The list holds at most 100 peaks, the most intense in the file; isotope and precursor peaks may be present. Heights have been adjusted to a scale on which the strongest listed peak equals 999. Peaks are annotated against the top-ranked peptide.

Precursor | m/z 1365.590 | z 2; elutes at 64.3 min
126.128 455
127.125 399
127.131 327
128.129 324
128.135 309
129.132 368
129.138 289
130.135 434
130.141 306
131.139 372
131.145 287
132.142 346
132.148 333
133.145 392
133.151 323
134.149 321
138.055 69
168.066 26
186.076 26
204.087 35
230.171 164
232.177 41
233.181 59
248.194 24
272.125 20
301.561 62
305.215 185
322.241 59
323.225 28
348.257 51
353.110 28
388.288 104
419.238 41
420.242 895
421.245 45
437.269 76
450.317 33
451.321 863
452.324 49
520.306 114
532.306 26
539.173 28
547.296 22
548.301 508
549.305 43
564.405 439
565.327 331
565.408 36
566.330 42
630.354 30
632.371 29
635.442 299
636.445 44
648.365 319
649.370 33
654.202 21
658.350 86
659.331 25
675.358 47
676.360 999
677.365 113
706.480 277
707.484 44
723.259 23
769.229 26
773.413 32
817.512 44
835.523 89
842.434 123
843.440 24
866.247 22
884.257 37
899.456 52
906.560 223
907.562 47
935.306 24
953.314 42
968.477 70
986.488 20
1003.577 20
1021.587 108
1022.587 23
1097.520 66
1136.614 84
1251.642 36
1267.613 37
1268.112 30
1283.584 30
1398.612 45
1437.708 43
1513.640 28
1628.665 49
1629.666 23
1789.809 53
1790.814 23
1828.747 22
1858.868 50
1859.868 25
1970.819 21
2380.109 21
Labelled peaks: y1 +K(tmtpro) 451.321; y2 +L 564.405; y3 +A 635.442; y4 +A 706.480; y5 +E 835.523; y6 +A 906.560; y7 +D 1021.587; y8 +D 1136.614; y9 +D 1251.642; y11 +GE 1437.708; b1 +(tmtpro)-D 420.242; b2 +Q 548.301; b3 +Q 676.360; b4 +P 773.413; y5-H2O 817.512; y7-H2O 1003.577; b3-H2O 658.350; b3-NH3 659.331; b5-H3PO4 842.434; b6-H3PO4 899.456; a2 520.306; a3 648.365; AEA internal 272.125; tag ion 305.215; reporter 126.128; reporter 127.125; reporter 127.131; reporter 128.129; reporter 128.135; reporter 129.132; reporter 129.138; reporter 130.135; reporter 130.141; reporter 131.139; reporter 131.145; reporter 132.142; reporter 132.148; reporter 133.145; reporter 133.151; reporter 134.149; b1 M+1 421.245; y1 M+1 452.324; b2 M+1 549.305; y2 M+1 565.408; y3 M+1 636.445; a3 M+1 649.370; b3 M+1 677.365; y4 M+1 707.484; b5-H3PO4 M+1 843.440; y6 M+1 907.562; y7 M+1 1022.587
Best hit: (tmtpro)-DQQPS(ph)GS(ph)EGEDDDAEAALK(tmtpro)
Estimated confidence: 99%
Mods: a TMTpro tag on the N-terminus, phosphorylation on S5, phosphorylation on S7 and a TMTpro tag on K19 | Molecular formula: C93[13C]14H172N24[15N]4O50P2 | Monoisotopic mass: 2729.1603 Da | Intensity explained: 84% | Backbone bonds with an ion: 14 of 18 | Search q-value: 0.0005 | Protein: THUMP domain-containing protein 1 (Thumpd1, Q99J36) | Species: Mus musculus | Measured neutral mass: 2729.165 Da | Order not shown by the fragments: S5-E8, G9-E10

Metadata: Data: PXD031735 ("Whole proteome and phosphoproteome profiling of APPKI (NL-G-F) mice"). Derived from Mus musculus. Recorded for this sample: material: brain. Proteolytic enzyme: trypsin. Instrument: Q Exactive HF; fragmentation: HCD.